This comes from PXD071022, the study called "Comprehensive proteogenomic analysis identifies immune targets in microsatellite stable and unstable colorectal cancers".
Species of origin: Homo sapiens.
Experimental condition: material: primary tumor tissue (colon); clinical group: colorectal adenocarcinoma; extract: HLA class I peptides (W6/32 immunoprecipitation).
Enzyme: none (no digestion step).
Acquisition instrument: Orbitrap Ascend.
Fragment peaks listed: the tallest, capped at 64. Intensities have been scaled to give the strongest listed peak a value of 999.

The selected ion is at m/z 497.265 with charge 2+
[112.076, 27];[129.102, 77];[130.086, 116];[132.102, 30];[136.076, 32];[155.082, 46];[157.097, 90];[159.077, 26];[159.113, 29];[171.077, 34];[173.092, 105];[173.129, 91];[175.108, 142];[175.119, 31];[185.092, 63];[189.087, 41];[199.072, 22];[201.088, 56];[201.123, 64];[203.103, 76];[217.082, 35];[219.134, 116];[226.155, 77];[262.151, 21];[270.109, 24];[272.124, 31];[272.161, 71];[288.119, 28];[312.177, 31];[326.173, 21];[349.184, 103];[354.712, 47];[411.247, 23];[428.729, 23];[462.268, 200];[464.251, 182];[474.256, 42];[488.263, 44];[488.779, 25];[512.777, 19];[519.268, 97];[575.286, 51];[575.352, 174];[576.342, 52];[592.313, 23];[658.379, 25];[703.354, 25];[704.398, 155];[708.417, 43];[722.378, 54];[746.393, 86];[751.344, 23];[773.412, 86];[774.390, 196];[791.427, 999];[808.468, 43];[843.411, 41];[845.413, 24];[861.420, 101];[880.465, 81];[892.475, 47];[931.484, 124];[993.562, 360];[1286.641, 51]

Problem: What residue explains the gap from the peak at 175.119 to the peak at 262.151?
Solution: Spacing 87.032 -> serine (S), residue mass 87.032.

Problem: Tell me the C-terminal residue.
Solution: Arginine, written R.

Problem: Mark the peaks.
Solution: 175.119 y1 +R, 262.151 y2 +S, 349.184 y3 +S, 462.268 y4 +L, 575.352 y5 +L, 704.398 y6 +E, 791.427 y7 +S, 892.475 y8 +T, 203.103 b2 +TT, 773.412 y7-H2O, 185.092 b2-H2O, 272.124 b3-H2O, 175.108 a2, 488.263 parent-H2O++, 171.077 internal TS-H2O, 173.129 internal LS-CO, 189.087 internal TS, 199.072 internal SE-H2O, 201.123 internal LS, 217.082 internal SE

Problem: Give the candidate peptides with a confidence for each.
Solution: TTSELLSSR, 99%

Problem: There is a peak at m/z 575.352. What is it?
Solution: m/z 575.352 is identified as y5, representing the last 5 residues (LLSSR), charge 1+.